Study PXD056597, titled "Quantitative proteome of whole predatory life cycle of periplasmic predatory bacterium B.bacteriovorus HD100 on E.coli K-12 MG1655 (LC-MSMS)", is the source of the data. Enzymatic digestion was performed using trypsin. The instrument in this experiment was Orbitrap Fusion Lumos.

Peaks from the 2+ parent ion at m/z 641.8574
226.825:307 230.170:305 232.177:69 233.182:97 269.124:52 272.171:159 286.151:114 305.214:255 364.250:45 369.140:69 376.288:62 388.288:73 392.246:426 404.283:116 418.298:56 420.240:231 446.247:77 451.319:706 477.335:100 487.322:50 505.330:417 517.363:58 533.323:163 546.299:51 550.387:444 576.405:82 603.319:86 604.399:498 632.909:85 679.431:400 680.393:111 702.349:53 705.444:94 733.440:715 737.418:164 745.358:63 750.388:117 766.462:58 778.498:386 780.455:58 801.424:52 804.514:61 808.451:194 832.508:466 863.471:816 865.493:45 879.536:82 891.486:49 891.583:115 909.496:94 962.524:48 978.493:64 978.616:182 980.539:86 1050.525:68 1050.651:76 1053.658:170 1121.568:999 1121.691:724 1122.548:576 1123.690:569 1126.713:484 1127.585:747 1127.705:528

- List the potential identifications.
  {"[TMTpro]-DLFGATAQR": "99%"}

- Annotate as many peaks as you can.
  y5 (546.30) | y6 (603.32) | y7 (750.39) | y8 (863.47) | b1 (420.24) | b2 (533.32) | b3 (680.39) | b4 (737.42) | b5 (808.45) | b6 (909.50) | b7 (980.54) | y2-NH3 (286.15) | b6-H2O (891.49) | b7-H2O (962.52) | a1 (392.25) | a2 (505.33) | a5 (780.46) | tag ion (305.21)

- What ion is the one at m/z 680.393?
  That peak, m/z 680.393, is b3: the first 3 residues (DLF), charge 1+.

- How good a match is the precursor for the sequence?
  Theoretical m/z = 641.8574, thus error = 0.0 ppm.

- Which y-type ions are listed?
  y5, y6, y7 and y8.